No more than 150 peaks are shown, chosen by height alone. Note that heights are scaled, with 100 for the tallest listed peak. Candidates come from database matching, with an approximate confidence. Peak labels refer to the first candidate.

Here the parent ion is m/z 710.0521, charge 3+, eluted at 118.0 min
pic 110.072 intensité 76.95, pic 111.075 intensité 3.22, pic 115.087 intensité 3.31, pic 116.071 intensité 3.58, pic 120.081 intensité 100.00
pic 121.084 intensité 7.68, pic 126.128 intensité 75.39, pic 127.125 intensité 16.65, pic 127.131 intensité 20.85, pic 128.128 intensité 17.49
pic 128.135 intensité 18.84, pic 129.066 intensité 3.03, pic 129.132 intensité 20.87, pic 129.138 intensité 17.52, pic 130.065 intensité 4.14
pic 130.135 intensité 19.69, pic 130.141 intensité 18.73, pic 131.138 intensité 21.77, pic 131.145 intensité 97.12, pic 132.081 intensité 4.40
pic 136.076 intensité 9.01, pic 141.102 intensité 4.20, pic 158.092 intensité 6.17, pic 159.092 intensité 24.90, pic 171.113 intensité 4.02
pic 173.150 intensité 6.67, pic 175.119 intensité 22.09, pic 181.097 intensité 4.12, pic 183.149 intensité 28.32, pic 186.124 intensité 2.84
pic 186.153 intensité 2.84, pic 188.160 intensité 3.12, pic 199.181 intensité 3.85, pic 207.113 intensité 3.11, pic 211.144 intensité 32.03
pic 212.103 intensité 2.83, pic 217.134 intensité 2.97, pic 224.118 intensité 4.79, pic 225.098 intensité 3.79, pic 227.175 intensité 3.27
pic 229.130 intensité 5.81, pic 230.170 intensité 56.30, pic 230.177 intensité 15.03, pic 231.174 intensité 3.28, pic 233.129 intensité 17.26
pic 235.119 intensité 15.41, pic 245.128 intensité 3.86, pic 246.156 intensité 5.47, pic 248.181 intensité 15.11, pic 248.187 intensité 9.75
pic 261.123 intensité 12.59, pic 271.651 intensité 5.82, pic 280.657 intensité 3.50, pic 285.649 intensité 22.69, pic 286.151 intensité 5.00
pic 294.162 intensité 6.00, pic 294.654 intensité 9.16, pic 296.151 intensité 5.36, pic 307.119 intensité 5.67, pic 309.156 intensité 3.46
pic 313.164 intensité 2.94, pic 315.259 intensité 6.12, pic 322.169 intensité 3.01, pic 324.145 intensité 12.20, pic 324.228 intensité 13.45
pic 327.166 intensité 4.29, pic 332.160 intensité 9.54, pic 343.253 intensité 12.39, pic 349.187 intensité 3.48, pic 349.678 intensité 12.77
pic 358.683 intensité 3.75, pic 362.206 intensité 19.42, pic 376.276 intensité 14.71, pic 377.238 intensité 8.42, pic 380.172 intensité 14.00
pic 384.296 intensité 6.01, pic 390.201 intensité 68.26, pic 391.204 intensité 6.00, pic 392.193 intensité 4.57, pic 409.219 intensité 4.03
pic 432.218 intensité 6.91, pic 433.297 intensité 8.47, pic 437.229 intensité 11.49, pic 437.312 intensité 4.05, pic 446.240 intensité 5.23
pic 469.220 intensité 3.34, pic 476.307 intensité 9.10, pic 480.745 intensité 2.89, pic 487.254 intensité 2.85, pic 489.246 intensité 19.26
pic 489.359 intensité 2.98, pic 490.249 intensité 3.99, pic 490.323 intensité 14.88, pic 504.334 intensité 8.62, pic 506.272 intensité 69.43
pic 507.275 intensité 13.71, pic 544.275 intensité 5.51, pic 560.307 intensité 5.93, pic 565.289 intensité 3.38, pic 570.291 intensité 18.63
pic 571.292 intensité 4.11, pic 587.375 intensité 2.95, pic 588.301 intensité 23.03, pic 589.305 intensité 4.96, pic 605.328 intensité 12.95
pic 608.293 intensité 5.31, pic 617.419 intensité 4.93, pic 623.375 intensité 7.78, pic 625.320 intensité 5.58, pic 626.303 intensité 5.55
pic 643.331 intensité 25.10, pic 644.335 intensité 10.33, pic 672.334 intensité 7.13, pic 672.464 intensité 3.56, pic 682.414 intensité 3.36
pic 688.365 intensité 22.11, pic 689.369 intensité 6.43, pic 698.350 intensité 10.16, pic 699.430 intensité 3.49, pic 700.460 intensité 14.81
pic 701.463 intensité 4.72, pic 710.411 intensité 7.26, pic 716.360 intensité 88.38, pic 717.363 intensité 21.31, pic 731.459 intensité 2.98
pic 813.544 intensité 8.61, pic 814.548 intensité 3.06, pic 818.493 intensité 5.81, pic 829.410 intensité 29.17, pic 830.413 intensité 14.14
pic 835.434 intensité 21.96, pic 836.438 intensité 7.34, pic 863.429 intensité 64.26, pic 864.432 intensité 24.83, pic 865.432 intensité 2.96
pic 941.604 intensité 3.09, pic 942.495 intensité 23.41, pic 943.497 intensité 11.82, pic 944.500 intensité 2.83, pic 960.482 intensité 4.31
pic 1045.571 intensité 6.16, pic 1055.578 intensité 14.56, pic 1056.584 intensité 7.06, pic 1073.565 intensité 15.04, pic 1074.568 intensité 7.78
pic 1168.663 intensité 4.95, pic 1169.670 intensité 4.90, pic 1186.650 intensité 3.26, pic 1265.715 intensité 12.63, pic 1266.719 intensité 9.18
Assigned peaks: H immonium (110.072) | H immonium 13C (111.075) | F immonium (120.081) | F immonium 13C (121.084) | reporter ion (126.128) | reporter ion (127.125) | reporter ion (127.131) | reporter ion (128.128) | reporter ion (128.135) | reporter ion (129.132) | reporter ion (129.138) | reporter ion (130.135) | reporter ion (130.141) | reporter ion (131.138) | reporter ion (131.145) | Y immonium (136.076) | y1-NH3 (158.092) | W immonium (159.092) | y1 (175.119) | int PL-CO (183.149) | int LI-CO (199.181) | int PL (211.144) | int LI (227.175) | y2-NH3 (229.130) | intact tag (230.170) | intact tag 13C (231.174) | int PY-CO (233.129) | int HP (235.119) | y4-NH3++ (245.128) | y2 (246.156) | int PY (261.123) | int WH-CO (296.151) | int PTQ-H2O (309.156) | y5++ (322.169) | int WH (324.145) | int PLI (324.228) | int PTQ (327.166) | int PYA (332.160) | a1 (362.206) | b1 (390.201) | b1 13C (391.204) | y3-NH3 (392.193) | y3 (409.219) | int LWH (437.229) | int PLIL (437.312) | int HPYA (469.220) | b2 (487.254) | y4-NH3 (489.246) | y4-NH3 13C (490.249) | y4 (506.272) | y4 13C (507.275) | a3 (560.307) | b3-H2O (570.291) | int PTQFP (571.292) | b3 (588.301) | b3 13C (589.305) | y5-NH3 (626.303) | y5 (643.331) | y5 13C (644.335) | a4 (688.365) | a4 13C (689.369) | b4-H2O (698.350) | b4 (716.360) | b4 13C (717.363) | y6 (829.410) | y6 13C (830.413) | a5 (835.434) | a5 13C (836.438) | b5 (863.429) | b5 13C (864.432) | b5 13C2 (865.432) | y7 (942.495) | y7 13C (943.497) | y7 13C2 (944.500) | b6 (960.482) | a7 (1045.571) | y8 (1055.578) | y8 13C (1056.584) | b7 (1073.565) | b7 13C (1074.568) | y9 (1168.663) | y9 13C (1169.670) | b8 (1186.650) | y10 (1265.715) | y10 13C (1266.719)
Sequence: (tmt)-C(cam)PTQFPLILWHPYAR
Assignment confidence: 99%
Mods: a TMT 6/10/11-plex tag on the N-terminus and carbamidomethylation on C1
Molecular formula: C99[13C]4H151N24[15N]O22S
Intensity explained: 79%
Cleavages seen: 14 of 14
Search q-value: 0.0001
From protein: Protein Niban 2 (NIBAN2, Q96TA1)
Protein positions: 154-168
Order not fixed by the main ion series: none

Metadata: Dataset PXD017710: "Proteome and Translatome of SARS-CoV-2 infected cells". The analysed material came from Homo sapiens. Proteins were proteolysed with trypsin. Fragmentation by HCD; spectra measured on Q Exactive HF.